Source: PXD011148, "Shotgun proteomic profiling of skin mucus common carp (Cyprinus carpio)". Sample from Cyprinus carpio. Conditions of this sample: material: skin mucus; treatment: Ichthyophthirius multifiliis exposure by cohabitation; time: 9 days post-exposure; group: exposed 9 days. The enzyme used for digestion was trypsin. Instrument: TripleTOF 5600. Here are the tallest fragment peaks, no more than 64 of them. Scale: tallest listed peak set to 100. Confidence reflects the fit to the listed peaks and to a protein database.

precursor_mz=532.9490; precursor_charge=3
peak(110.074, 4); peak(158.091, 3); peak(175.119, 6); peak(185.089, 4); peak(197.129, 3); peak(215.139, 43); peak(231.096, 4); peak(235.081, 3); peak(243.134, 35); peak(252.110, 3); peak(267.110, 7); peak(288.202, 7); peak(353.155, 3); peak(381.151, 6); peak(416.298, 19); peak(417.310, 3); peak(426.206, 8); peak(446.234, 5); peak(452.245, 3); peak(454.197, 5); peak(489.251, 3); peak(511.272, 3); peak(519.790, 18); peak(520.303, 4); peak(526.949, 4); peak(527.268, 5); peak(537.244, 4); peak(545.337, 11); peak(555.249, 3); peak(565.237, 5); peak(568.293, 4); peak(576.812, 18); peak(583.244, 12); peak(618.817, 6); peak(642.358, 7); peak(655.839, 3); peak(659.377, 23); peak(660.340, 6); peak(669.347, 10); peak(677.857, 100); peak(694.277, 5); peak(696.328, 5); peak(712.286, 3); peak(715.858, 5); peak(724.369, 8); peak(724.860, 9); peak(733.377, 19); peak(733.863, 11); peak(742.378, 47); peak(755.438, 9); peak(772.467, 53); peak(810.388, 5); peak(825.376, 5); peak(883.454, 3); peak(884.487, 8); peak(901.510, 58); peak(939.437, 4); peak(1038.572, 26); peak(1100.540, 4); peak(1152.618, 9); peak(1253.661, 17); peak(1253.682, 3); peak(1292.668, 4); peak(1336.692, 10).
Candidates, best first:
* LETTNHELNEKLR 99%
PTMs: none
Formula: C67H113N21O24
Theoretical neutral mass: 1595.8267 Da
Precursor mass error: -1.0 ppm
Explained intensity: 83%
Backbone bonds with an ion: 12 of 12
Residues whose order the peaks leave open: none
Fragment ions: 110.074 (Imm-H); 158.091 (y(1)-NH3); 175.119 (y(1)); 215.139 (a(2)); 231.096 (int. ET); 243.134 (b(2)); 252.110 (int. NH); 267.110 (int. HE); 288.202 (y(2)); 353.155 (int. TNH); 381.151 (int. NHE); 416.298 (y(3)); 511.272 (y(8)-NH3^2); 519.790 (y(8)^2); 526.949 (precursor-H2O^3); 527.268 (precursor-NH3^3); 545.337 (y(4)); 568.293 (y(9)-NH3^2); 576.812 (y(9)^2); 618.817 (y(10)-NH3^2); 642.358 (y(5)-NH3); 659.377 (y(5)); 669.347 (y(11)-NH3^2); 677.857 (y(11)^2); 696.328 (b(6)); 733.377 (y(12)-H2O^2); 733.863 (y(12)-NH3^2); 742.378 (y(12)^2); 755.438 (y(6)-NH3); 772.467 (y(6)); 825.376 (b(7)); 884.487 (y(7)-NH3); 901.510 (y(7)); 1038.572 (y(8)); 1152.618 (y(9)); 1253.661 (y(10)); 1336.692 (y(11)-H2O)